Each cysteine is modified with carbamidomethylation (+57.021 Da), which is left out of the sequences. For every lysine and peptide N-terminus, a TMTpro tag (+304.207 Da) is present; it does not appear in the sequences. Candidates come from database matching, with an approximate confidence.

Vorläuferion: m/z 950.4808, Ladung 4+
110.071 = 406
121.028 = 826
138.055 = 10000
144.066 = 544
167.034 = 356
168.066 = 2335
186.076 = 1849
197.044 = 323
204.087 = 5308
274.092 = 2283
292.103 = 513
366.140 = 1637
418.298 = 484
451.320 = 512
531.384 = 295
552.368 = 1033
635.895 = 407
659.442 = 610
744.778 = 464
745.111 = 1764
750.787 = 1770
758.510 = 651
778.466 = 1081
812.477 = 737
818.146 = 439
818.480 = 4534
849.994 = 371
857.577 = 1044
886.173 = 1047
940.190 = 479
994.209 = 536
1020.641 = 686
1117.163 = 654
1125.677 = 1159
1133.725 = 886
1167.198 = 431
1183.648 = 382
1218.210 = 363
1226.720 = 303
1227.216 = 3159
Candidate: LLQVVYLHSNN[+1548.5448]ITK, probability 90%
Elemental formula: C150[13C]14H270N26[15N]4O70; Calculated monoisotopic mass: 3797.8841 Da; Mass error: +2.6 ppm; Order not shown by the fragments: S9-I12
Interpreted peaks: 451.320 (y1), 552.368 (y2), 418.298 (b1), 531.384 (b2), 659.442 (b3), 758.510 (b4), 857.577 (b5), 1020.641 (b6), 1133.725 (b7), 635.895 (b8++), 849.994 (b12++), 138.055 (HexNAc fragment), 144.066 (HexNAc fragment), 168.066 (HexNAc-2H2O), 186.076 (HexNAc-H2O), 204.087 (HexNAc), 274.092 (NeuAc-H2O), 292.103 (NeuAc), 366.140 (HexHexNAc), 750.787 (Y0+++), 818.480 (Y1+++), 886.173 (Y2+++), 940.190 (Y3+++), 994.209 (Y4+++), 1125.677 (Y0++), 1227.216 (Y1++), 110.071 (imm. H)

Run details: The sample derives from Homo sapiens. Sample conditions: material: aortic valve leaflet; extract: guanidine HCl extract, glycopeptide enriched (HILIC-Z); multiplexed groups: control valve, noncalcified and calcified regions of diseased valve, pooled reference. Digestion enzyme: trypsin. Fragment spectra were generated by HCD and measured on Orbitrap Ascend.